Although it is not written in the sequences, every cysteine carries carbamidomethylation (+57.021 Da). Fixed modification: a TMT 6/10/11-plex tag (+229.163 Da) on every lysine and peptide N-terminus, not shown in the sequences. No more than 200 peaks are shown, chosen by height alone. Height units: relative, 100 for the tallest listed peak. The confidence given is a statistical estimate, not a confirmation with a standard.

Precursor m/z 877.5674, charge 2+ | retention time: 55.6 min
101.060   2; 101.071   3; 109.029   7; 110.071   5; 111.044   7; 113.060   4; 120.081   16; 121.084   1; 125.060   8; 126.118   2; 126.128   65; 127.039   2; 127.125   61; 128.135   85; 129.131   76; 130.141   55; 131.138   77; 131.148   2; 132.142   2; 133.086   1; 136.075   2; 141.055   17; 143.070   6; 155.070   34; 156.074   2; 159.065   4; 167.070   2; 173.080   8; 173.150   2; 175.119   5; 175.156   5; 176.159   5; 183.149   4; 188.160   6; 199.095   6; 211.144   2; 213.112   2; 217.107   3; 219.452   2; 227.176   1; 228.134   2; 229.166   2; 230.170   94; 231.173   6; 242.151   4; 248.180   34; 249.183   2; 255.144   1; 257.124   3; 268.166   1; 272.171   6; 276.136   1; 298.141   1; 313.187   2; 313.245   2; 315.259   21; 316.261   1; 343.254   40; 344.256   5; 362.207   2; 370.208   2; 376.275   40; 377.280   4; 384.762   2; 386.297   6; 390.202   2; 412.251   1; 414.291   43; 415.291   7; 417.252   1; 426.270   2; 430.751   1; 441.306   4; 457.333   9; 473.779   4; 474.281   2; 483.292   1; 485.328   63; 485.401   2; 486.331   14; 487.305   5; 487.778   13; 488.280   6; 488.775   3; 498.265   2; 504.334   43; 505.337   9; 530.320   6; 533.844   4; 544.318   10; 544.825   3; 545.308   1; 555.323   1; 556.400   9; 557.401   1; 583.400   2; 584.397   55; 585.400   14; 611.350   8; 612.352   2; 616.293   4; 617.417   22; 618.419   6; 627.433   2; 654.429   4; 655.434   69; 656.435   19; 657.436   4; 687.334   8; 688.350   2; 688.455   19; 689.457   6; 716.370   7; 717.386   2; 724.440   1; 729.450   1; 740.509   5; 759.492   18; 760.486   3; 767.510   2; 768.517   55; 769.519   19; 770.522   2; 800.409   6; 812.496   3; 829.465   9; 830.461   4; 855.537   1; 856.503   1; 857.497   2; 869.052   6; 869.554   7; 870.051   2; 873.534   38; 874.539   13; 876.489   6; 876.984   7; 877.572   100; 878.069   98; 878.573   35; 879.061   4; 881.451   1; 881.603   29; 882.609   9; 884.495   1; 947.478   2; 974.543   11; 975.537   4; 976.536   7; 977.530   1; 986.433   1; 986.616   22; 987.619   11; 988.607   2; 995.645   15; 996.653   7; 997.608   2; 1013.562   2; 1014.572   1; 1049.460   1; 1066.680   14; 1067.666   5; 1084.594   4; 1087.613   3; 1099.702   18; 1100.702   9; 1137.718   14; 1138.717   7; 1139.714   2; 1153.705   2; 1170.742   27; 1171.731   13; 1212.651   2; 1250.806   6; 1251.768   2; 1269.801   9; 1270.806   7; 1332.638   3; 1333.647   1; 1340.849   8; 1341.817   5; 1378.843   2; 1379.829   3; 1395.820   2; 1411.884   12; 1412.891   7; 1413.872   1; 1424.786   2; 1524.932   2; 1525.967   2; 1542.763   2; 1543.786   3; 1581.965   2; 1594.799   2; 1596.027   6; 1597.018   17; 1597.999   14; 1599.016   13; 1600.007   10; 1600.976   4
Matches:
* LAAVALINAAIQK 99%
Modifications: only the fixed ones
Share of listed intensity explained: 75%
Bond coverage: 12 of 12
Protein: Ras GTPase-activating-like protein IQGAP1 (IQGAP1, P46940)
Residues: 389-401
Order not shown by the fragments: none
Identified fragments: 877.572 -> prec(2+); 878.069 -> prec(2+)+i; 230.170 -> whole tag; 128.135 -> reporter; 131.138 -> reporter; 129.131 -> reporter; 655.434 -> b5; 126.128 -> reporter; 485.328 -> b3; 127.125 -> reporter; 584.397 -> b4; 130.141 -> reporter; 768.517 -> b6; 504.334 -> y2; 414.291 -> b2; 343.254 -> b1; 376.275 -> y1; 873.534 -> y6; 878.573 -> prec(2+)+2i; 881.603 -> b7; 1170.742 -> y9; 617.417 -> y3; 986.616 -> y7; 315.259 -> a1; 688.455 -> y4; 656.435 -> b5+i; 769.519 -> b6+i; 1099.702 -> y8; 759.492 -> y5; 995.645 -> b8; 486.331 -> b3+i; 1137.718 -> b10; 1066.680 -> b9; 585.400 -> b4+i; 874.539 -> y6+i; 1411.884 -> y12; 987.619 -> y7+i; 1100.702 -> y8+i; 882.609 -> b7+i; 1269.801 -> y10; 556.400 -> a4; 457.333 -> a3; 505.337 -> y2+i; 1340.849 -> y11; 1138.717 -> b10+i; 869.554 -> prec-17(2+)+i; 1412.891 -> y12+i; 1270.806 -> y10+i; 415.291 -> b2+i; 996.653 -> b8+i; 231.173 -> whole tag+i; 689.457 -> y4+i; 1250.806 -> b11; 869.052 -> prec-17(2+); 386.297 -> a2; 618.419 -> y3+i; 487.305 -> y2-17; 344.256 -> b1+i; 377.280 -> y1+i; 242.151 -> int(IQ); 657.436 -> b5+2i; 257.124 -> int(NAA); 101.071 -> Q immonium; 131.148 -> reporter; 228.134 -> int(IN); 132.142 -> reporter+i; 770.522 -> b6+2i; 870.051 -> prec-17(2+)+2i; 370.208 -> int(INAA); 313.187 -> int(AIQ); 126.118 -> reporter; 1153.705 -> y9-17; 1139.714 -> b10+2i; 316.261 -> a1+i; 557.401 -> a4+i; 856.503 -> y6-17; 227.176 -> int(LI)

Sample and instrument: Origin (species): Homo sapiens. Conditions of this sample: run type: fraction series; material: synovial tissue; mixed groups: rheumatoid arthritis pools and osteoarthritis pools; extract: high pH reversed-phase peptide fraction. The proteins were cleaved with trypsin. MS2 spectra: HCD, acquired on Q Exactive.